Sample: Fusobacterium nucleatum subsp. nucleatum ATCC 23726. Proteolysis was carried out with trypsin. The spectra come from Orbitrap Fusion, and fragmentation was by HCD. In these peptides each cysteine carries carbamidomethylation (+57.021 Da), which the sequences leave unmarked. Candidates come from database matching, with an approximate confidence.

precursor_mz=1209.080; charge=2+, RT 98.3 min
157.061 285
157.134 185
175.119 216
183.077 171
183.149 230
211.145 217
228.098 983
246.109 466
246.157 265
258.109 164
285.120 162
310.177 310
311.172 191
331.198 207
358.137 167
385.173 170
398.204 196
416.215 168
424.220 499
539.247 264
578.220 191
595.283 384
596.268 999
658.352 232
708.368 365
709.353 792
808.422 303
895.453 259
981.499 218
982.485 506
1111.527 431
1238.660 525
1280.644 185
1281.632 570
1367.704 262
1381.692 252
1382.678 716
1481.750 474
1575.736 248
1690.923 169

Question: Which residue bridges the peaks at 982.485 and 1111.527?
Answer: Spacing 129.042 -> glutamate (E), residue mass 129.043.

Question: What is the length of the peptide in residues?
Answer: 23 residues.

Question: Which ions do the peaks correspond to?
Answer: 310.177 y2 +YK, 424.220 y3 +N, 539.247 y4 +N[+0.9840], 596.268 y5 +G, 709.353 y6 +L, 808.422 y7 +V, 895.453 y8 +S, 982.485 y9 +S, 1111.527 y10 +E, 1281.632 y12 +GL, 1382.678 y13 +T, 1481.750 y14 +V, 246.109 b3 +SSA, 416.215 b5 +IG, 157.061 b2-18, 228.098 b3-18, 398.204 b5-18, 358.137 int NNE

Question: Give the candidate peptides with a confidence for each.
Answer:
1. SSAIGYNNEVTGLESSVLGN[+0.9840]NYK | strong, 95%